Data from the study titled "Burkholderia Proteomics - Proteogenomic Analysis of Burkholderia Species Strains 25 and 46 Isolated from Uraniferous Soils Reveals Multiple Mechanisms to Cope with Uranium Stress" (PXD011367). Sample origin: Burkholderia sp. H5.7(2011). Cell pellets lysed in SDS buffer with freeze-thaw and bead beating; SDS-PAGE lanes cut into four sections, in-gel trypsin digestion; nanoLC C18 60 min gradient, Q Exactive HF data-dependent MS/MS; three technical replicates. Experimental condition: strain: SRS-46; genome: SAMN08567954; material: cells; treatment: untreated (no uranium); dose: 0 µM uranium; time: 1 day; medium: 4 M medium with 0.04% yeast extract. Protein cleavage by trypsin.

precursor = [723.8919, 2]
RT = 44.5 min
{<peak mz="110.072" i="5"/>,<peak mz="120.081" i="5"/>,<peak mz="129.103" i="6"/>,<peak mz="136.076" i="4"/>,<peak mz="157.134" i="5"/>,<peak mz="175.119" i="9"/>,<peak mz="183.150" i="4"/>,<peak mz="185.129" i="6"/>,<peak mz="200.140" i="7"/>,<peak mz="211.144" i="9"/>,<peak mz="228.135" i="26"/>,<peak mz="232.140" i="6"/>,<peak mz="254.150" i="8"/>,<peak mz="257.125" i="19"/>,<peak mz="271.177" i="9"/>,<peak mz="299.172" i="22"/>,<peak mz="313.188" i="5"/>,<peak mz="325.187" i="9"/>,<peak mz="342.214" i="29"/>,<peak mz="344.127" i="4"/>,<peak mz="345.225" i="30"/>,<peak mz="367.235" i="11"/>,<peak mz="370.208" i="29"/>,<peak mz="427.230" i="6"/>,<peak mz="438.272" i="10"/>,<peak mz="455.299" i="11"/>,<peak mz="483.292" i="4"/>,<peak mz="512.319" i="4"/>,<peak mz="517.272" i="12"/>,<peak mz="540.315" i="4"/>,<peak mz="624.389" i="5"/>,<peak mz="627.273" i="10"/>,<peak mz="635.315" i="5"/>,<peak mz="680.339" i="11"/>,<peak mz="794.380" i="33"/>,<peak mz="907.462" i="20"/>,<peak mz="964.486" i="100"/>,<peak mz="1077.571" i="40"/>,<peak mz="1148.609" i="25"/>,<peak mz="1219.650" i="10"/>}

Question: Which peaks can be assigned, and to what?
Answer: y1+ +R at 175.119 | y2+ +G at 232.140 | y3+ +L at 345.225 | y5+ +GD at 517.272 | y6+ +Y at 680.339 | y7+ +N at 794.380 | y8+ +I at 907.462 | y9+ +G at 964.486 | y10+ +L at 1077.571 | y11+ +A at 1148.609 | y12+ +A at 1219.650 | b3+ +GGI at 228.135 | b4+ +A at 299.172 | b5+ +A at 370.208 | b6+ +L at 483.292 | b7+ +G at 540.315 | a3+ at 200.140 | a4+ at 271.177 | a5+ at 342.214 | a6+ at 455.299 | a7+ at 512.319 | int IA-CO at 157.134 | int IA at 185.129 | int GIAA at 313.188 | immonium Y at 136.076

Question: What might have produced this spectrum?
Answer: GGIAALGINYGDLGR
Confidence in the match: firm

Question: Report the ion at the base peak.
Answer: m/z 964.486 is labelled y9+, which refers to the last 9 residues (GINYGDLGR), charge 1+.

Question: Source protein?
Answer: ABC transporter substrate-binding protein (JAO13_23945, A0A8I1AY37, Burkholderia cepacia), residues 252 to 266; number of other genes with the same peptide: 11.